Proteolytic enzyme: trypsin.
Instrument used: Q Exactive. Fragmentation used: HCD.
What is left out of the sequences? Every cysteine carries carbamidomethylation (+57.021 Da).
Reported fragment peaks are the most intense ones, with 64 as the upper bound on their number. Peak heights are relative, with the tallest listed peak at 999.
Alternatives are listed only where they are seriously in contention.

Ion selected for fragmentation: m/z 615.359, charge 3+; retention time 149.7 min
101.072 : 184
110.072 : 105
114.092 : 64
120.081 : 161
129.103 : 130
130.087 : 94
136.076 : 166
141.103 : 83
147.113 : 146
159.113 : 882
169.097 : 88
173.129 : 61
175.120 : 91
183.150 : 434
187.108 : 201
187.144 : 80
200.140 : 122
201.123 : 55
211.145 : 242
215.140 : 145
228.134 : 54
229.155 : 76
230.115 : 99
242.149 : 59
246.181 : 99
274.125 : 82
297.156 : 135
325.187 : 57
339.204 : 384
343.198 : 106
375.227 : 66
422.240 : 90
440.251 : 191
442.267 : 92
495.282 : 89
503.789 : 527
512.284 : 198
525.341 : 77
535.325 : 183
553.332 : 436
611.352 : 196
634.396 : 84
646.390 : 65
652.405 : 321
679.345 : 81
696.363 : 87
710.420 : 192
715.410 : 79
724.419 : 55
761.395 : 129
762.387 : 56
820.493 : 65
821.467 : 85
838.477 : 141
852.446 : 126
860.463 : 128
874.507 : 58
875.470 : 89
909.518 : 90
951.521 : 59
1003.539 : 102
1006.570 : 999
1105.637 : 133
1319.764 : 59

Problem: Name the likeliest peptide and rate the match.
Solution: SVPLQTLVPAQVVHEVK - 99%

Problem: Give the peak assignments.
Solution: y9 = 1006.570, a2 = 159.113, y9(2+) = 503.789, int PLQTL = 553.332, int PL-CO = 183.150, int PLQ = 339.204, int PLQTLV = 652.405, int PL = 211.145, b2 = 187.108, y4 = 512.284, y5 = 611.352, y6 = 710.420, int PLQT = 440.251, imm. Q = 101.072, y1 = 147.113, int TL = 215.140, y7 = 838.477, int PAQ = 297.156, y10 = 1105.637, y1-H2O = 129.103, int QV-CO = 200.140, int LQT = 343.198, imm. H = 110.072, int QT = 230.115, y2 = 246.181, y1-NH3 = 130.087, int QTLV = 442.267, y8 = 909.518, b2-H2O = 169.097, int TL-CO = 187.144, y13-H2O(2+) = 715.410, y2-NH3 = 229.155, y3 = 375.227, b8-H2O = 820.493, y12 = 1319.764, int LQ = 242.149, int LQT-H2O = 325.187, y13(2+) = 724.419, int QV = 228.134

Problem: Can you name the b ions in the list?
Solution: b2.

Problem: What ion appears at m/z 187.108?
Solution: m/z 187.108 = b2; the first 2 residues (SV), charge 1+.

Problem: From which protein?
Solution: Prosaposin (PSAP, O13035, Gallus gallus), residues 278 to 294.